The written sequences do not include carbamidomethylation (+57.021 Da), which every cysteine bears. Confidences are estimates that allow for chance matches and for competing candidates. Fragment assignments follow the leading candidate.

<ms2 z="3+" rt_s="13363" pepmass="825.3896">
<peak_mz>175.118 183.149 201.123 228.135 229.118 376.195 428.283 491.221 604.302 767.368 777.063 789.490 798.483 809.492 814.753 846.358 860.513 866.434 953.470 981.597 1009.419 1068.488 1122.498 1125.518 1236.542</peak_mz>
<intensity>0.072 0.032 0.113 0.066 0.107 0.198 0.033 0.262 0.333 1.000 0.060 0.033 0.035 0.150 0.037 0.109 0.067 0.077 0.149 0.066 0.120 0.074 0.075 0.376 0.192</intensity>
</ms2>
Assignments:
| m/z | ion |
|---|---|
| 175.118 | y1 |
| 376.195 | y3 |
| 491.221 | y4 |
| 604.302 | y5 |
| 767.368 | y6 |
| 866.434 | y7 |
| 953.470 | y8 |
| 1068.488 | y9 |
| 1125.518 | y10 |
| 846.358 | b8 |
| 1009.419 | b9 |
| 1122.498 | b10 |
| 1236.542 | b11 |
| 201.123 | int LD-CO |
| 228.135 | int IN |
| 229.118 | int LD |
Ranking:
#1 VNGDTPFDYINLGDSVYLDNSR (prob. 0.99)
PTMs: none
Formula: C108H160N28O39
Calculated mass: 2473.1397 Da
Precursor mass error: +2.9 ppm

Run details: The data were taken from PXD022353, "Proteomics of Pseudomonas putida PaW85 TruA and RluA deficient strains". Sample origin: Pseudomonas putida KT2440. Conditions of this sample: strain: PaW85 (KT2440 isogenic); material: whole cells; genotype: truA deletion; medium: M9 glucose + casamino acids; time: mid-log phase. Enzyme: trypsin. Analysis was carried out on LTQ Orbitrap XL.